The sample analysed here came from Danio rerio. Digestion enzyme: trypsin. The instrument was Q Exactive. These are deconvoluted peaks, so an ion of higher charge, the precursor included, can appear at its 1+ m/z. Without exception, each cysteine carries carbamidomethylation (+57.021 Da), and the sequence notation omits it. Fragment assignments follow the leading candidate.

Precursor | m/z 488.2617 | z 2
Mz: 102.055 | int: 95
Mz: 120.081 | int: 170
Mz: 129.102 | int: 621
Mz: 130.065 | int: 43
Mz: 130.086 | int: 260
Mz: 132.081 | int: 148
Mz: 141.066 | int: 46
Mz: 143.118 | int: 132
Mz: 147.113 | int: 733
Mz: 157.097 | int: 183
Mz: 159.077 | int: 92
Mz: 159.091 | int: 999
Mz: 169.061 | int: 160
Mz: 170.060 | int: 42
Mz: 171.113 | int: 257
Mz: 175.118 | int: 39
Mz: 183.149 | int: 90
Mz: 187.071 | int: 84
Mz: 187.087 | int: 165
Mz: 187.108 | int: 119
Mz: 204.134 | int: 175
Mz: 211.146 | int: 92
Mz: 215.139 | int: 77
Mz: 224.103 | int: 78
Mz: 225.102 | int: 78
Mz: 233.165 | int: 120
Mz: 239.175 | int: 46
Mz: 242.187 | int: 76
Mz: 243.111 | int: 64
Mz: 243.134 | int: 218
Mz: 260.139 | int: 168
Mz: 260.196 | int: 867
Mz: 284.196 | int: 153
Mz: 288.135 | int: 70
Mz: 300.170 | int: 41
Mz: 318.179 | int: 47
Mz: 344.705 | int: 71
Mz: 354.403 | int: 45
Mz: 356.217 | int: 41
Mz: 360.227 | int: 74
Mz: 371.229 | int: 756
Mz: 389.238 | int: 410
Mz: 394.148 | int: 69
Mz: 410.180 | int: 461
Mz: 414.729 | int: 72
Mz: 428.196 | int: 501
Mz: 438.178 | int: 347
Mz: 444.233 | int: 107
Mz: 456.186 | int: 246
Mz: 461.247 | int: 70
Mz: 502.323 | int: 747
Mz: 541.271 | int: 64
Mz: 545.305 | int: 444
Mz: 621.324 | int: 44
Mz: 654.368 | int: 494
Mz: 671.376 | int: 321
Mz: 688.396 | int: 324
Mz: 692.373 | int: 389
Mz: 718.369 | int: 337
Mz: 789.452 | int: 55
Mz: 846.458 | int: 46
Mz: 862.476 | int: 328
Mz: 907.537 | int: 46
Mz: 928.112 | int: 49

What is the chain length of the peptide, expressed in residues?
8 amino acid residues.

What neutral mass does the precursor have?
Neutral mass = 2 × (m/z − 1.00728) = 974.509 Da.

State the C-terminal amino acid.
Residue: lysine (K).

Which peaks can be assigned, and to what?
147.113 (y1 +K); 260.196 (y2 +L); 389.238 (y3 +E); 502.323 (y4 +I); 688.396 (y5 +W); 344.705 (y5^2); 789.452 (y6 +T); 187.071 (b2 +EG); 129.102 (y1-H2O); 130.086 (y1-NH3); 242.187 (y2-H2O); 371.229 (y3-H2O); 671.376 (y5-NH3); 414.729 (y7-H2O^2); 169.061 (b2-H2O); 456.186 (b4-H2O); 102.055 (a1); 159.077 (a2); 215.139 (internal IE-CO); 243.134 (internal IE); 260.139 (internal TW-CO); 288.135 (internal TW); 300.170 (internal WI); 356.217 (internal IEL); 159.091 (imm W)

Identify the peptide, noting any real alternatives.
EGTWIELK (0.99)

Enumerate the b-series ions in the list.
b2.